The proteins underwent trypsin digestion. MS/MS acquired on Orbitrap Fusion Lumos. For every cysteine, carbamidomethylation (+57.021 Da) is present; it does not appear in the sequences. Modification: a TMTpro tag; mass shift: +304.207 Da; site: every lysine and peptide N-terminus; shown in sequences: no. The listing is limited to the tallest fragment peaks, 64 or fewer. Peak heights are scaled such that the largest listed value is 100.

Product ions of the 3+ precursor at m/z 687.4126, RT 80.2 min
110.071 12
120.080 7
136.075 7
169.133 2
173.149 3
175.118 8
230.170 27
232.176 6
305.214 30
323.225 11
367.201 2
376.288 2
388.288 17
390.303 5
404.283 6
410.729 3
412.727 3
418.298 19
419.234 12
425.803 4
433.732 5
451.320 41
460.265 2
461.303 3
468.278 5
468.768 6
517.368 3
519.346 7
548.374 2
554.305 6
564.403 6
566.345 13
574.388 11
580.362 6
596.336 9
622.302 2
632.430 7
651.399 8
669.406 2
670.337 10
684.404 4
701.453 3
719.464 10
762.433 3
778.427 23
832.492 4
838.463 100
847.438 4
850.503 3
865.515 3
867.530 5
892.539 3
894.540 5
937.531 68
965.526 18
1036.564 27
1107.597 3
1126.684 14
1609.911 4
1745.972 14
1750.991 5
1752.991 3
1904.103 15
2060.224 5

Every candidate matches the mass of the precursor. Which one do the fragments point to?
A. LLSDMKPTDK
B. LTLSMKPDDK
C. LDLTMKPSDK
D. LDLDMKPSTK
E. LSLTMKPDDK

B = LTLSMKPDDK.

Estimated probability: 0.99
Matched peaks:
* 305.214 = whole tag
* 390.303 = a1
* 418.298 = b1
* 451.320 = y1
* 519.346 = b2
* 566.345 = y2
* 632.430 = b3
* 701.453 = b4-H2O
* 719.464 = b4
* 762.433 = y8-H2O++
* 778.427 = y4
* 832.492 = b5-H2O
* 850.503 = b5
* 1609.911 = b9
* 2060.224 = parent